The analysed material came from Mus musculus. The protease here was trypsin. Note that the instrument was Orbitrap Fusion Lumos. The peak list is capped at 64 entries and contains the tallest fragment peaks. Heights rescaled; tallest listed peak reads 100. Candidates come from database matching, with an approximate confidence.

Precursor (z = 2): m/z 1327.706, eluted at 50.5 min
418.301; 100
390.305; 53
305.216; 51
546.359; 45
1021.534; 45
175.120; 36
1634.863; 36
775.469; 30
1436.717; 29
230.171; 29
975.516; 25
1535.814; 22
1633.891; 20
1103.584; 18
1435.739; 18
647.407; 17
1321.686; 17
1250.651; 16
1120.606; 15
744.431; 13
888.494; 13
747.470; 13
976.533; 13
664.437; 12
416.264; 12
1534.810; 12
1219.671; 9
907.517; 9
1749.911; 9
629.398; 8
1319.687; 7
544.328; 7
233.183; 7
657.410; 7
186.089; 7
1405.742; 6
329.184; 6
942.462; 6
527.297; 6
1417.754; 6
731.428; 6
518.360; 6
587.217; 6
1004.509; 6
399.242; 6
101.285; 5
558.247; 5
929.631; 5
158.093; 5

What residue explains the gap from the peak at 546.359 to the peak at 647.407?
The residue matching the gap of 101.048 is threonine (T), residue mass 101.048.

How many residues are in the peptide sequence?
22 residues in total.

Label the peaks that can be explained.
y1 +R 175.120 | y4 +GAL 416.264 | y5 +Q 544.328 | y6 +I 657.410 | y7 +S 744.431 | y9 +GS 888.494 | y10 +S 975.516 | y11 +Q 1103.584 | y12 +F 1250.651 | y13 +A 1321.686 | y14 +N 1435.739 | y15 +V 1534.810 | y16 +V 1633.891 | y19^2+ +QMD 1004.509 | b1 +(+304.21)-I 418.301 | b2 +Q 546.359 | b3 +T 647.407 | b4 +Q 775.469 | b6 +MD 1021.534 | b7 +V 1120.606 | b8 +V 1219.671 | y1-NH3 158.093 | y4-NH3 399.242 | y5-NH3 527.297 | b3-H2O 629.398 | b13-NH3 1749.911 | a1 390.305 | a2 518.360 | a4 747.470 | internal-NA 186.089 | internal-SIQ 329.184 | cleaved tag 305.216

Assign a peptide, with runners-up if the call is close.
1. (+304.21)-IQTQMDVVNAFQSGSSIQGALR	99%